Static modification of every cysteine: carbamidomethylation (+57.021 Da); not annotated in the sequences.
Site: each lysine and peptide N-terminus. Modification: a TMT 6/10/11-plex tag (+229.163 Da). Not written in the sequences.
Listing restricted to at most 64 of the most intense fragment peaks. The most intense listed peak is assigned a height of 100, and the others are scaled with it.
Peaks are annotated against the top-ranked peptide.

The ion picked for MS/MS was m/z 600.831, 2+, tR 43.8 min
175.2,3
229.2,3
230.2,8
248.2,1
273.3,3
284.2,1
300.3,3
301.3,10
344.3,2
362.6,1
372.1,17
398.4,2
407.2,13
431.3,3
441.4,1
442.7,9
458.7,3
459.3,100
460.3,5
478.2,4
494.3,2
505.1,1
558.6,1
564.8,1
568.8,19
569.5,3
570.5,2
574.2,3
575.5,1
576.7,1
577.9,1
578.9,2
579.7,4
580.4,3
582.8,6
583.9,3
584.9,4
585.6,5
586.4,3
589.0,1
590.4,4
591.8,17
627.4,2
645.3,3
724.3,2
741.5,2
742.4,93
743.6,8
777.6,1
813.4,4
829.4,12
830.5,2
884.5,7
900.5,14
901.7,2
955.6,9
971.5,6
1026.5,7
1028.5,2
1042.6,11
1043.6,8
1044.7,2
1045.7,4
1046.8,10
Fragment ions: 459.3 y5 or b3 | 742.4 y8 | 372.1 y8^2 | 591.8 precursor-18^2 | 900.5 y10 | 829.4 y9 | 301.3 b1 | 955.6 b9 | 230.2 y5^2 | 743.6 y8 isotope | 884.5 b8 | 1026.5 b10 | 813.4 b7 | 574.2 y6 | 431.3 a3 | 175.2 y1 | 273.3 a1 | 645.3 y7 | 229.2 y2-17 | 344.3 a2 | 830.5 y9 isotope
Candidates: {"AASPADAAAAR": "almost certain, 99%"}
Theoretical neutral mass: 1199.6461 Da | Cleavages seen: 10 of 10 | Residues the ladder does not order: none

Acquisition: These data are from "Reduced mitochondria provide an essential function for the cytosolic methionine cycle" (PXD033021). Organism of origin: Paratrimastix pyriformis. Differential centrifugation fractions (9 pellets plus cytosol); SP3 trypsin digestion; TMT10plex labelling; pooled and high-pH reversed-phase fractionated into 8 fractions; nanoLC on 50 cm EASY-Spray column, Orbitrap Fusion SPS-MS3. Sample details: material: cells; tmt channels: differential centrifugation subcellular fractions (LOPIT). Protease used: trypsin. Peptides were fragmented with CID and the spectra were recorded on Orbitrap Fusion. The fragment scans are low resolution (about ±0.5 m/z).